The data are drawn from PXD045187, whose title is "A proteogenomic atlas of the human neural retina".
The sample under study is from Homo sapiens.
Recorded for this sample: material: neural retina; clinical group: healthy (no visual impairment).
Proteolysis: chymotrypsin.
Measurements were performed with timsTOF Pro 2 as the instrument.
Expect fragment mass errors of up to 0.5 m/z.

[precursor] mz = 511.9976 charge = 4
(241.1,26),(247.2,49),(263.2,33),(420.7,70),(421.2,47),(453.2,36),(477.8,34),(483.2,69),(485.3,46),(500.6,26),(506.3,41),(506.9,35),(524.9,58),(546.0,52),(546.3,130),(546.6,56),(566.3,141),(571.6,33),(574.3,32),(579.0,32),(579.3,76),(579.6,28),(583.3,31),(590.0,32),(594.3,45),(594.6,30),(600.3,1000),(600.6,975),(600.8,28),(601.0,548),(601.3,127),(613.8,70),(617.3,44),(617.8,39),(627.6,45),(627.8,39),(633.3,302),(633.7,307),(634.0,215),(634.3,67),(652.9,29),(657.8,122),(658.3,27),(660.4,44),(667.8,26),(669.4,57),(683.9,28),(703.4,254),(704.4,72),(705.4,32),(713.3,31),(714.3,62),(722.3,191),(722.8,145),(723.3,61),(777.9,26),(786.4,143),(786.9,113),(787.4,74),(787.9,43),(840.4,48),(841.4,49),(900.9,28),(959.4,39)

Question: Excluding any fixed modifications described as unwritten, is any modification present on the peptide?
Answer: No, nothing to report.

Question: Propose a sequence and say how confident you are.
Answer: FVGGIKEDTEEHHLRDY
Confidence: firm, 99%
Alternatives: none

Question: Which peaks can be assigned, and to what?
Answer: b2 at 247.2; y3 at 453.2; y4 at 566.3; y9^2+ at 600.3; y16^3+ at 633.7; y10^2+ at 657.8; y5 at 703.4; y5 M+1 at 704.4; y11^2+ at 722.3; y12^2+ at 786.4; y6 at 840.4

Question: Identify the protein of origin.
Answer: Heterogeneous nuclear ribonucleoprotein A1 (HNRNPA1, P09651), residues 108 to 124 (not unique: other genes encoding it, 3).

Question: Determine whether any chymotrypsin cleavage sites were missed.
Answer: 2 found, after F1 and L14.